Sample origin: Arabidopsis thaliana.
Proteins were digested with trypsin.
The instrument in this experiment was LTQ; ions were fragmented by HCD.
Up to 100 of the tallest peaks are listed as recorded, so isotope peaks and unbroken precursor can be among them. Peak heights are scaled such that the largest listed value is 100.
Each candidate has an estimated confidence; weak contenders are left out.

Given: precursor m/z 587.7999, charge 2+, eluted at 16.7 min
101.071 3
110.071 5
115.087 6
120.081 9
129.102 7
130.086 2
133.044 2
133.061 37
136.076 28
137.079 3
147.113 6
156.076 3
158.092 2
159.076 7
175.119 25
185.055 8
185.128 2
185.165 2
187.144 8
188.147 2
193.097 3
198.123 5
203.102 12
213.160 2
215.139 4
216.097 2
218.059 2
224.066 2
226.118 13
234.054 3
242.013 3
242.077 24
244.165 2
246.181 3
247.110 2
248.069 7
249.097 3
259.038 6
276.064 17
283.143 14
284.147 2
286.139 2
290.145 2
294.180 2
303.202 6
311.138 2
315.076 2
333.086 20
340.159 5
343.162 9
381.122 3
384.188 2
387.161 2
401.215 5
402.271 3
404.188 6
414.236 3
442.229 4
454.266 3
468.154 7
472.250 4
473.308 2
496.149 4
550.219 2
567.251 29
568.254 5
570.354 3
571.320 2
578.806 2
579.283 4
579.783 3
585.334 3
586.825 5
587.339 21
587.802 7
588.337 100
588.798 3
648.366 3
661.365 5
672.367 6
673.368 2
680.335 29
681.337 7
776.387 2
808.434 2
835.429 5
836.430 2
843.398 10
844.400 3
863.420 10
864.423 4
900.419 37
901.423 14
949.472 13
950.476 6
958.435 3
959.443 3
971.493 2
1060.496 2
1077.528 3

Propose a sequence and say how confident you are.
{"PQNYSLAPER": "90%"}

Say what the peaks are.
imm. Q at 101.071, imm. Y at 136.076, imm. Y M+1 at 137.079, y1-17 at 158.092, y1 at 175.119, a2 at 198.123, b2 at 226.118, b3 at 340.159, y3-17 at 384.188, y3 at 401.215, y4 at 472.250, p-17^2 at 579.283, p-17^2 M+1 at 579.783, y5 at 585.334, y6 at 672.367, y6 M+1 at 673.368, y7 at 835.429, y7 M+1 at 836.430, y8 at 949.472, y8 M+1 at 950.476, y9-17 at 1060.496, y9 at 1077.528